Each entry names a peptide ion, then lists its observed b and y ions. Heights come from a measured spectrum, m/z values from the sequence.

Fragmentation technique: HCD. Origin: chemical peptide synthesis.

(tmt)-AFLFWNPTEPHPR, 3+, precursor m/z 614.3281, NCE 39
175.119 24 y1
205.119 3 y3(2+)
253.645 3 y4(2+)
272.172 31 y2
301.207 31 b1
409.231 4 y3
448.276 65 b2
506.283 75 y4
561.360 100 b3
635.326 11 y5
708.428 66 b4
736.374 21 y6
833.426 53 y7
894.508 7 b5
947.469 10 y8
1008.550 6 b6

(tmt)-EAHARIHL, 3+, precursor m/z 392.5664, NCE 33
132.102 23 y1
269.161 15 y2
284.158 22 b3(2+)
359.213 26 b1
373.725 7 y6(2+)
397.727 100 b5(2+)
409.243 7 y7(2+)
430.250 45 b2
454.269 21 b6(2+)
522.799 58 b7(2+)
538.346 7 y4
567.309 5 b3
609.383 29 y5
638.346 3 b4
746.442 3 y6

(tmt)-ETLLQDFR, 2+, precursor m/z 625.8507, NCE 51
175.119 85 y1
322.187 100 y2
359.213 55 b1
437.214 2 y3
460.260 68 b2
573.345 36 b3
678.357 2 y5
686.429 6 b4
892.489 1 y7

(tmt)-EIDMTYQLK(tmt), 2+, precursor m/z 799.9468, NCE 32
359.213 66 b1
376.276 60 y1
472.297 26 b2
489.360 37 y2
587.324 100 b3
617.418 26 y3
718.364 26 b4
780.482 28 y4
819.412 32 b5
881.529 24 y5
982.475 22 b6
1012.570 51 y6
1110.534 42 b7
1127.597 29 y7
1223.618 21 b8
1240.681 23 y8

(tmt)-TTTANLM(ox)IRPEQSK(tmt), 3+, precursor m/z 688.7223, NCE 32
331.218 18 b1
376.276 18 y1
409.234 18 y5(2+)
463.308 9 y2
543.827 18 y7(2+)
591.366 27 y3
604.350 9 b4
624.353 18 b9(2+)
718.393 27 b5
737.400 18 b11(2+)
766.427 9 y11(2+)
816.951 9 y12(2+)
817.462 100 y5
831.477 27 b6
867.474 36 y13(2+)
978.513 18 b7

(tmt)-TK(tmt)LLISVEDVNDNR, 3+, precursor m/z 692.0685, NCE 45
175.119 33 y1
289.162 100 y2
331.218 11 b1
344.742 35 b2(2+)
401.284 51 b3(2+)
404.189 5 y3
431.188 6 y7(2+)
457.826 56 b4(2+)
514.368 22 b5(2+)
518.232 5 y4
557.884 24 b6(2+)
607.418 3 b7(2+)
617.300 38 y5
671.939 4 b8(2+)
688.476 10 b2
729.453 11 b9(2+)
732.327 11 y6
801.560 11 b3
861.370 7 y7
914.644 8 b4
960.438 4 y8
1027.728 3 b5
1047.470 14 y9
1114.760 2 b6
1160.554 7 y10
1273.638 4 y11
1386.722 2 y12

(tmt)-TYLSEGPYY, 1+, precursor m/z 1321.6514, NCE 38
331.218 46 b1
345.145 5 y2
442.197 9 y3
494.281 90 b2
499.219 9 y4
607.365 96 b3
694.397 68 b4
823.440 100 b5
880.461 67 b6
977.514 5 b7
1140.578 23 b8

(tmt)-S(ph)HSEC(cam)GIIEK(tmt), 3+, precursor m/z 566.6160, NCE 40
267.617 9 b2(2+)
309.705 2 y3(2+)
311.133 11 b3(2+)
375.655 11 b4(2+)
376.276 84 y1
397.169 5 b1
455.670 14 b5(2+)
484.181 22 b6(2+)
505.318 100 y2
534.227 3 b2
539.294 2 y7(2+)
618.402 86 y3
731.486 5 y4
750.302 5 b4
788.508 10 y5
948.539 2 y6
967.354 6 b6

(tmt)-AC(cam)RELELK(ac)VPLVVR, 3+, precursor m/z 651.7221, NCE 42
175.119 81 y1
274.187 9 y2
292.200 8 y5(2+)
301.207 8 b1
309.173 10 b3(2+)
373.256 12 y3
373.694 10 b4(2+)
430.237 4 b5(2+)
461.238 7 b2
486.340 10 y4
494.758 29 b6(2+)
551.300 13 b7(2+)
583.393 87 y5
636.353 100 b8(2+)
682.461 23 y6
685.887 52 b9(2+)
734.413 7 b10(2+)
746.964 1 y12(2+)
790.955 8 b11(2+)
826.979 2 y13(2+)
852.567 16 y7
859.466 1 b5
965.651 13 y8
988.508 6 b6
1094.693 7 y9
1101.592 11 b7
1207.777 5 y10
1271.698 4 b8
1336.820 4 y11
1370.766 4 b9

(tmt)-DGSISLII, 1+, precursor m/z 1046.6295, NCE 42
345.197 59 b1
402.219 32 b2
489.251 100 b3
602.335 43 b4
689.367 55 b5
802.451 7 b6

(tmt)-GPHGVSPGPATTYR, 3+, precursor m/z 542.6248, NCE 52
175.119 20 y1
261.155 95 b3(2+)
287.192 100 b1
289.666 42 b4(2+)
338.182 6 y2
339.200 1 b5(2+)
354.687 1 y6(2+)
382.716 2 b6(2+)
384.244 58 b2
439.230 4 y3
521.303 17 b3
540.278 10 y4
578.325 21 b4
611.315 12 y5
677.393 3 b5
708.367 7 y6
765.389 12 y7
862.442 5 y8
949.474 1 y9

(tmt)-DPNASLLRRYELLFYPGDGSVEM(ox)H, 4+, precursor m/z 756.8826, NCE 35
156.077 100 y1
303.112 17 y2
345.197 43 b1
432.155 6 y3
472.693 11 y9(2+)
515.618 16 b11(3+)
553.312 9 b12(3+)
591.007 14 b13(3+)
640.030 42 b14(3+)
675.277 7 y6
694.384 46 b15(3+)
726.735 3 b16(3+)
745.742 7 b17(3+)
772.923 4 b11(2+)
784.085 82 b18(3+)
803.092 21 b19(3+)
829.465 3 b12(2+)
832.102 51 b20(3+)
847.325 3 y8
865.125 20 b21(3+)
886.007 6 b13(2+)
908.139 71 b22(3+)
944.378 11 y9
957.151 12 b23(3+)
959.541 9 b14(2+)
1041.073 8 b15(2+)
1175.623 5 b18(2+)
1247.650 4 b20(2+)